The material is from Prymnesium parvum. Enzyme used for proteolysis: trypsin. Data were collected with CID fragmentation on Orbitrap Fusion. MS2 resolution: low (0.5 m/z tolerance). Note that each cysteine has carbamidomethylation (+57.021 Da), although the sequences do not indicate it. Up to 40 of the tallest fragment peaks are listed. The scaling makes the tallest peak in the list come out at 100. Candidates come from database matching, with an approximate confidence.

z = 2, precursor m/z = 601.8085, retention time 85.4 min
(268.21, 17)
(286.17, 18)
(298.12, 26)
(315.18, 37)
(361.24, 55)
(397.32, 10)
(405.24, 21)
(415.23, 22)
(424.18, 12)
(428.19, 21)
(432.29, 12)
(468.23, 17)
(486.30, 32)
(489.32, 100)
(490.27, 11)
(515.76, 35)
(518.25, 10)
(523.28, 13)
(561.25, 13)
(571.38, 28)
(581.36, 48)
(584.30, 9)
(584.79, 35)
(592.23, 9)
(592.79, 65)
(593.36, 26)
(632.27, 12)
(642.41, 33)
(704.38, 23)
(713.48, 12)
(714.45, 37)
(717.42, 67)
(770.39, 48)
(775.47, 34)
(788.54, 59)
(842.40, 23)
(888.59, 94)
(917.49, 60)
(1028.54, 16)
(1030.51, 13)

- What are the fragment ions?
  489.32	y4
717.42	y6
592.79	precursor-H2O^2
917.49	y8
788.54	y7
361.24	y2
581.36	b6-H2O
714.45	b7
515.76	y9^2
486.30	b5
571.38	a6
842.40	b9
415.23	b4
286.17	b3
468.23	b5-H2O
268.21	b3-H2O
1028.54	b10
1030.51	y9
432.29	y3
490.27	y4 M+1
397.32	b4-H2O

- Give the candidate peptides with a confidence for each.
  ATLEALDGAWR
Conf.: very high
Competing matches: none